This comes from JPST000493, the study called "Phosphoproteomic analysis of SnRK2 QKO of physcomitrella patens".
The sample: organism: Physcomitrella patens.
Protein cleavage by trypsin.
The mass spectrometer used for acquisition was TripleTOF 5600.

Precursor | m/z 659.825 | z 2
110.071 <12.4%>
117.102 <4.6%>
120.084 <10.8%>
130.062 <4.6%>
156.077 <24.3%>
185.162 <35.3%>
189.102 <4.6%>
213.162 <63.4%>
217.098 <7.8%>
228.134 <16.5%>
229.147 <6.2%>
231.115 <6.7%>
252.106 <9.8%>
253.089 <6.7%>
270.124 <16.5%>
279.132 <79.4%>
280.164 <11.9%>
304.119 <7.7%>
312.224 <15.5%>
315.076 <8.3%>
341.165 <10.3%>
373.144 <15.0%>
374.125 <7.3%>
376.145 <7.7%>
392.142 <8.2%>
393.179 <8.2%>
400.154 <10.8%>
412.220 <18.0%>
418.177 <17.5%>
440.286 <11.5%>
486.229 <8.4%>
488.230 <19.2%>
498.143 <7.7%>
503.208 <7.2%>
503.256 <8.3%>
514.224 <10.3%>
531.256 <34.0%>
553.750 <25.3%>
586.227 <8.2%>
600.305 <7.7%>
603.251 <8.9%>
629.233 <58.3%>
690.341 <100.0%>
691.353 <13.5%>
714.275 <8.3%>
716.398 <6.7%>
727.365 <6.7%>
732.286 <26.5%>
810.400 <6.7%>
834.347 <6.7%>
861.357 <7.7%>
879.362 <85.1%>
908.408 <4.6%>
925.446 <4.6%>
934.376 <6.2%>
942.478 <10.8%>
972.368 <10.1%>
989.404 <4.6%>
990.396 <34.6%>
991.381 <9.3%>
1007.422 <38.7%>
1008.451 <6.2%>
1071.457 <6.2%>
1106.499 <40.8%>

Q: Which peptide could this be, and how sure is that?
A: VLVQFEDFANH (confidence 0.99)

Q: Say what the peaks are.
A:
ion	m/z
imm. H	110.07
y1+	156.08
a2+	185.16
b2+	213.16
int. VQ	228.13
y2-NH3+	253.09
y2+	270.12
b3+	312.22
b4+	440.29
y4+	488.23
y9++	553.75
y5-NH3+	586.23
y5+	603.25
y6-H2O+	714.28
b6+	716.40
y6+	732.29
y7-H2O+	861.36
y7+	879.36
y8-H2O+	989.40
y8-NH3+	990.40
y8+	1007.42
y9+	1106.50